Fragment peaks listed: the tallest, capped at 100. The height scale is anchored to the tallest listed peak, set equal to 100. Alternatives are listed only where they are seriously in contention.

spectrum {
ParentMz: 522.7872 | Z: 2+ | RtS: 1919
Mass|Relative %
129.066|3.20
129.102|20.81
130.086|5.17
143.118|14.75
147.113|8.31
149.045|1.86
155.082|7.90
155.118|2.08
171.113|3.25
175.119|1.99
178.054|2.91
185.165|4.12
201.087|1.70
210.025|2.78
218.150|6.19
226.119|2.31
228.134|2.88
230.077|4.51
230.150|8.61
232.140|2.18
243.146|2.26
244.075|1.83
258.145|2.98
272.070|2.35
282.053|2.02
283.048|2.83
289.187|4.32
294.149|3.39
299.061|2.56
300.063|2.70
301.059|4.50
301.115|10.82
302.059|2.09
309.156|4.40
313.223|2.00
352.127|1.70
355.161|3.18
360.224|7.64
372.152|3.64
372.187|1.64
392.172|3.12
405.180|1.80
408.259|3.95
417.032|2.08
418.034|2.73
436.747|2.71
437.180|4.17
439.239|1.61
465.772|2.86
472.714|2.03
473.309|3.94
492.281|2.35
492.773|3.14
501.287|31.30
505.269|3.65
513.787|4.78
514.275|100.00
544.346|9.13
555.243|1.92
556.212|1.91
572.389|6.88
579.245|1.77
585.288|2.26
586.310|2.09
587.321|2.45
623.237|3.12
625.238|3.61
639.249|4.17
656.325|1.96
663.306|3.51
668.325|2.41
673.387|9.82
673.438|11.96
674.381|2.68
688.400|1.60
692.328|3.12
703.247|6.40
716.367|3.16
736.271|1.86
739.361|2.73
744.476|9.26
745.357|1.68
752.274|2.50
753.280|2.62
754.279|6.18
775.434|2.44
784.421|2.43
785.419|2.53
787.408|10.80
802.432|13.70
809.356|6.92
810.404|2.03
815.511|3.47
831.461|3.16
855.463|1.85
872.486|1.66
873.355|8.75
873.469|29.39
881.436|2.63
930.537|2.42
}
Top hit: [Carbamyl]-KAEEAIAAAK
Conf.: probable, 90%
Other possibilities: none
Modifications: carbamylation on the N-terminus | Matched intensity: 45% | Cleavages seen: 9 of 9 | Taxon: Dehalococcoides mccartyi
Peak assignments:
  514.275 prec-NH3 2+
  873.469 y9
  129.102 y1-H2O
  802.432 y8
  673.387 y7
  544.346 y6
  147.113 y1
  360.224 y4
  218.150 y2
  130.086 y1-NH3
  513.787 prec-H2O 2+
  289.187 y3
  473.309 y5
  355.161 b3-NH3
  739.361 b7-NH3
  881.436 b9-NH3
  784.421 y8-H2O
  668.325 b6-NH3
  226.119 b2-NH3
  243.146 b2
  810.404 b8-NH3
  555.243 b5-NH3
  855.463 y9-H2O
  201.087 internal AE
  372.187 b3

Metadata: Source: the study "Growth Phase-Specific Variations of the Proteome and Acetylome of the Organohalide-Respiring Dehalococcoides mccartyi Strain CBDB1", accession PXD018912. Organism of origin: Dehalococcoides mccartyi CBDB1. Experimental condition: strain: CBDB1; material: cells; medium: carbonate-buffered synthetic medium with acetate, hydrogen and 1,2,3-trichlorobenzene. The peptides come from proteins digested with trypsin.